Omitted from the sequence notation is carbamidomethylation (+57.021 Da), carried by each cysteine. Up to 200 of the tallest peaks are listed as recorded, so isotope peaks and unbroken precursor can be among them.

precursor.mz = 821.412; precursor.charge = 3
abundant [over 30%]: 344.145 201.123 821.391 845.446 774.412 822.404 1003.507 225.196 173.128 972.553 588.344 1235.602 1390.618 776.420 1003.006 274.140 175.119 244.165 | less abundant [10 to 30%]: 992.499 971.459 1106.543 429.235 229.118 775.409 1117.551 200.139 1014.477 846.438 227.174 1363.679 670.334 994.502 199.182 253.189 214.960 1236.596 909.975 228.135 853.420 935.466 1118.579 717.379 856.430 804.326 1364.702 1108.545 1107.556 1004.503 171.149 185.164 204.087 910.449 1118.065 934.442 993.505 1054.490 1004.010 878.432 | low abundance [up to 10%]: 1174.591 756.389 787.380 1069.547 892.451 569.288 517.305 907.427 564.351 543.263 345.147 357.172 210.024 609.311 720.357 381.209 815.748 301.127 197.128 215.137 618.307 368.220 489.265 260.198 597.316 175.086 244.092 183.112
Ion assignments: 175.12 is y1, 517.31 is y4, 588.34 is y5, 717.38 is y6, 774.41 is y7, 845.45 is y8, 992.50 is y9, 1106.54 is y10, 1235.60 is y11, 618.31 is y11^2+, 1363.68 is y12, 910.45 is y16^2+, 1003.51 is y17^2+, 1117.55 is y19^2+, 229.12 is b2, 344.15 is b3, 756.39 is y7-H2O, 609.31 is y11-H2O^2+, 994.50 is y17-H2O^2+, 1108.55 is y19-H2O^2+, 853.42 is b7-H2O, 670.33 is b11-NH3^2+, 201.12 is a2, 815.75 is precursor-NH3^3+, 197.13 is internal TL-H2O, 215.14 is internal TL, 244.09 is internal EN, 345.15 is b3 isotope, 775.41 is y7 isotope, 993.51 is y9 isotope, 1004.01 is y17^2+ isotope, 1004.50 is y17^2+ 2nd isotope, 1107.56 is y10 isotope, 1236.60 is y11 isotope
Top candidate: IDDIWN(deam)LEVKENFAGEATLQR [more likely than not, 75%]; else IDDIWNLEVKENFAGEATLQR with an M+1 precursor [less likely, 10%]
Either deamidation, or the instrument picked a heavier isotope.
Taxon: Homo sapiens

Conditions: The sample derives from Homo sapiens. Conditions of this sample: material: depleted plasma; treatment: adalimumab; clinical group: axial spondyloarthritis, non-responder. The enzyme used for digestion was trypsin. The experiment used Q Exactive HF as its mass spectrometer.